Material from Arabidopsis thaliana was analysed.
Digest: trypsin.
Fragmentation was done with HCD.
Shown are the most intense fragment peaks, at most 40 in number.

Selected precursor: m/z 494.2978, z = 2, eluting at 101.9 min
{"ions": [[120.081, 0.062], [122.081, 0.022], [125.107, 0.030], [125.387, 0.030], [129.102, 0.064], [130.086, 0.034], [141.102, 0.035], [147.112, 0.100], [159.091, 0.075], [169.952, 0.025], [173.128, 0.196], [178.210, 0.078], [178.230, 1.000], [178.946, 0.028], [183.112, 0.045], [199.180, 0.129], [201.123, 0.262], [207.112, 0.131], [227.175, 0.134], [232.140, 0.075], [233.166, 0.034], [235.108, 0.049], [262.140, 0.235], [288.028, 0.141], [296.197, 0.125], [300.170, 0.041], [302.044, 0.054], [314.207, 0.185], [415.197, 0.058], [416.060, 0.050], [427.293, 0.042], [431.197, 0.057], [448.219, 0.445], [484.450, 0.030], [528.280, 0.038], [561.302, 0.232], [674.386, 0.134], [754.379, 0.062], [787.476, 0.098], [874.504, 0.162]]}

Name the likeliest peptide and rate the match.
1. LSLIIWDK (prob. 0.99)

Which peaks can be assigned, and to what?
[(147.112, "y1"), (262.140, "y2"), (448.219, "y3"), (561.302, "y4"), (674.386, "y5"), (787.476, "y6"), (874.504, "y7"), (201.123, "b2"), (314.207, "b3"), (427.293, "b4"), (129.102, "y1-18"), (130.086, "y1-17"), (431.197, "y3-17"), (183.112, "b2-18"), (296.197, "b3-18"), (173.128, "a2"), (199.180, "int(LI-28)"), (227.175, "int(LI)"), (300.170, "int(IW)"), (415.197, "int(IWD)"), (528.280, "int(IIWD)"), (159.091, "immonium W")]

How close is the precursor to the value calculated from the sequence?
The m/z calculates to 494.2973, so the error is +1.0 ppm.